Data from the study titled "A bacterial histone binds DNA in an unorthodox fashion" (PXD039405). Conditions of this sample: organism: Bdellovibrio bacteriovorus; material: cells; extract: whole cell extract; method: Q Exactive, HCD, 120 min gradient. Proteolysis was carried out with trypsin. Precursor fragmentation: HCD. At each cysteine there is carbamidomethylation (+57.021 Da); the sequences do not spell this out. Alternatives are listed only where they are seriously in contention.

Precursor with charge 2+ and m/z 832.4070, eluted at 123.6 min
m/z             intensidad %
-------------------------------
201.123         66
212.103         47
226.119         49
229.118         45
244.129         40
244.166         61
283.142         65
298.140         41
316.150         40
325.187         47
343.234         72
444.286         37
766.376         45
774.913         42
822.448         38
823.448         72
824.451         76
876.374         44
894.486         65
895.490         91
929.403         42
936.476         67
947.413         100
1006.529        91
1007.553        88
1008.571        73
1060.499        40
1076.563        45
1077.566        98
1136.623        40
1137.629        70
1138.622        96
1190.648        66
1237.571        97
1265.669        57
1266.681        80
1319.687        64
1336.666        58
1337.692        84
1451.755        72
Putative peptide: DISLSGTM[Oxidation]LEDEIPK [weak, 60%]
Matched peaks:
244.166  y2
229.118  b2
316.150  b3
766.376  y14-NH3^2+
298.140  b3-H2O
201.123  a2